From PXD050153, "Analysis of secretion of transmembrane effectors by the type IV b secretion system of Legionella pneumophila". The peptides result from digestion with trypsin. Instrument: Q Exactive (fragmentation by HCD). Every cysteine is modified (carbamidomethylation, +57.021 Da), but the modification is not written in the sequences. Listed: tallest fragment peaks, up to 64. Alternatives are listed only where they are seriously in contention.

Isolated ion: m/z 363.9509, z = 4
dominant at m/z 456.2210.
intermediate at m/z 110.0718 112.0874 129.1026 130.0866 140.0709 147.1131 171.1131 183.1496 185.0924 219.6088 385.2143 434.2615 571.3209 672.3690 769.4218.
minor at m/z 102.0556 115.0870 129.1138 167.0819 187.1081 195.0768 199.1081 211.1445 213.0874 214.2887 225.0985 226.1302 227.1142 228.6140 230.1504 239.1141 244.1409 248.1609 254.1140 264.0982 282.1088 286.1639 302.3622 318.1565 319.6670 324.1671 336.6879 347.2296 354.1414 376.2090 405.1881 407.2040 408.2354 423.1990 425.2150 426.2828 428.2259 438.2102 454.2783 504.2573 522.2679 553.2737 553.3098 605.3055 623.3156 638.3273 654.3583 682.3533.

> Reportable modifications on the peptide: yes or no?
No modification to report.

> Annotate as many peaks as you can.
mz,ion
147.1131,y(1)
248.1609,y(2)
347.2296,y(3)
434.2615,y(4)
571.3209,y(5)
286.1639,y(5)++
672.3690,y(6)
336.6879,y(6)++
769.4218,y(7)
385.2143,y(7)++
408.2354,y(11)+++
129.1026,y(1)-H2O
130.0866,y(1)-NH3
230.1504,y(2)-H2O
553.3098,y(5)-H2O
654.3583,y(6)-H2O
376.2090,y(7)-H2O++
213.0874,b(2)-H2O
456.2210,b(4)-H2O
228.6140,b(4)-H2O++
553.2737,b(5)-H2O
102.0556,a(1)
171.1131,int PT-CO
183.1496,int PL-CO
187.1081,int SV
199.1081,int PT
211.1445,int PL
225.0985,int HS
226.1302,int SR-H2O
239.1141,int TH
244.1409,int SR
324.1671,int HSV
423.1990,int PTHS
425.2150,int THSV
454.2783,int SRPL
522.2679,int PTHSV
623.3156,int PTHSVT
110.0718,immonium H
112.0874,immonium R-NH3
129.1138,immonium R

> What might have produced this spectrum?
ETSRPLPTHSVTK (confidence 99%)

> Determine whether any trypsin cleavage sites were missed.
None were missed.

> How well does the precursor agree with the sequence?
Calculated m/z: 363.9506; error: +0.9 ppm.

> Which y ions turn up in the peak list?
y1, y2, y3, y4, y5, y6, y7 and y11.

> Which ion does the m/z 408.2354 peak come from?
That peak, m/z 408.2354, is y(11)+++: the last 11 residues (SRPLPTHSVTK), charge 3+.